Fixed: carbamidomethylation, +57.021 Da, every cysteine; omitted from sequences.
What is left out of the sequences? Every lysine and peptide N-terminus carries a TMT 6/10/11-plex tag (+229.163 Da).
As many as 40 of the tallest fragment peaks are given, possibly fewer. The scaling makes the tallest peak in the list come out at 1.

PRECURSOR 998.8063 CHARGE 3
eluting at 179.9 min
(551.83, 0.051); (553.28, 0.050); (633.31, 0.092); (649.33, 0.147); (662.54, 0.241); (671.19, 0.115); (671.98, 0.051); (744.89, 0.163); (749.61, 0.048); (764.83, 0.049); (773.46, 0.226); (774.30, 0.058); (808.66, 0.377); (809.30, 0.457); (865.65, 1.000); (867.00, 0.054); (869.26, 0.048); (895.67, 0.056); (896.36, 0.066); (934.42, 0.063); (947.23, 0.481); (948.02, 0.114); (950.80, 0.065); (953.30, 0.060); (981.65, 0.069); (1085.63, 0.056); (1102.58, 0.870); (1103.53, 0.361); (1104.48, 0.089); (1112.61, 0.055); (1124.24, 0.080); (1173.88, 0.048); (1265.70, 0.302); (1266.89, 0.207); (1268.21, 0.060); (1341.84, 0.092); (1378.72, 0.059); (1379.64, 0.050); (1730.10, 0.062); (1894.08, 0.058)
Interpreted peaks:
649.33: y6
934.42: y8
1102.58: y10
551.83: y10^2
1265.70: y11
633.31: y11^2
1378.72: y12
895.67: b6
1341.84: b10
671.19: b10^2
773.46: b12^2
809.30: b13^2
1730.10: b14
865.65: b14^2
947.23: b15^2
1124.24: b18^2
1173.88: b19^2
1085.63: y10-17
662.54: b10-18^2
744.89: y14-18^2 or b11^2
1103.53: y10 M+1
1266.89: y11 M+1
1379.64: y12 M+1
Likeliest peptide: NSFMGEMDTVFGALYPAWVGSNESR (90%)
Mods: only the fixed ones
Formula: C130[13C]4H197N32[15N]O41S2
Explained intensity: 79%
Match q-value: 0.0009
Protein: Uncharacterized protein (PAPYR_7483, A0ABQ8UD57)
Taxon: Paratrimastix pyriformis
Residues whose order the peaks leave open: N1-E6, M7-V10, F11-G12, P16-A17, G20-R25

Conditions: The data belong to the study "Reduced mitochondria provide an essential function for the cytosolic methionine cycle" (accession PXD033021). Taxon: Paratrimastix pyriformis. Sample details: material: cells; tmt channels: differential centrifugation subcellular fractions (LOPIT). Proteins were proteolysed with trypsin. Precursors were fragmented using CID; instrument: Orbitrap Fusion. Low-resolution MS/MS; allow 0.5 m/z on fragment masses.